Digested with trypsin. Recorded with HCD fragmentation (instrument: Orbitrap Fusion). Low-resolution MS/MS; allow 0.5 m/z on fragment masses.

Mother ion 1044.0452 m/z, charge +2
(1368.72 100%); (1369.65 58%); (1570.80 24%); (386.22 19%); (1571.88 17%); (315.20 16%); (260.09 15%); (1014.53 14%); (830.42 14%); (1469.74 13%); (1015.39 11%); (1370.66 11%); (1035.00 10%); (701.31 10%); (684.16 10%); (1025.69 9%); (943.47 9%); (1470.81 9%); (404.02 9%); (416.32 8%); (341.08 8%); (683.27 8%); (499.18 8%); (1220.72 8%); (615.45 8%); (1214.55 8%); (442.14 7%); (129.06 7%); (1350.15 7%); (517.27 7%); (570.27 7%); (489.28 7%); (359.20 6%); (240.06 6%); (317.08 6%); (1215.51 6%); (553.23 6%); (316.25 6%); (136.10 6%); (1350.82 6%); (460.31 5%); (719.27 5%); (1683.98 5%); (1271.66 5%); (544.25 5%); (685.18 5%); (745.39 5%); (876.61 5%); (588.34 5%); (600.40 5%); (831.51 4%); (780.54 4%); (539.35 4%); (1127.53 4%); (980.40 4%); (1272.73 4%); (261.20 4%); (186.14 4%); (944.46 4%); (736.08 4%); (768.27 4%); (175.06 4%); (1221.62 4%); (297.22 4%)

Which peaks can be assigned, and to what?
y(1)-18 = 129.06 | b(2) = 260.09 | y(3)-18 = 297.22 | y(3) = 315.20 | b(3) = 317.08 | b(4)-18 = 386.22 | b(4) = 404.02 | y(4) = 416.32 | a(5) = 489.28 | b(5)-18 = 499.18 | b(5) = 517.27 | y(5) = 544.25 | b(6)-18 = 600.40 | y(6) = 615.45 | b(7)-18 = 701.31 | b(7) = 719.27 | y(8) = 830.42 | y(8) M+1 = 831.51 | y(9) = 943.47 | y(9) M+1 = 944.46 | y(10) = 1014.53 | y(10) M+1 = 1015.39 | p-18(2+) = 1035.00 | y(12) = 1214.55 | y(12) M+1 = 1215.51 | y(13) = 1271.66 | y(13) M+1 = 1272.73 | y(14)-18 = 1350.82 | y(14) = 1368.72 | y(14) M+1 = 1369.65 | y(15) = 1469.74 | y(15) M+1 = 1470.81 | y(16) = 1570.80 | y(16) M+1 = 1571.88 | y(17) = 1683.98

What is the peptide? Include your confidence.
MQGSITTPGSIALSQAQTPAK
ID confidence: 99%

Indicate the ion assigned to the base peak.
That peak, m/z 1368.72, is y(14): the last 14 residues (PGSIALSQAQTPAK), charge 1+.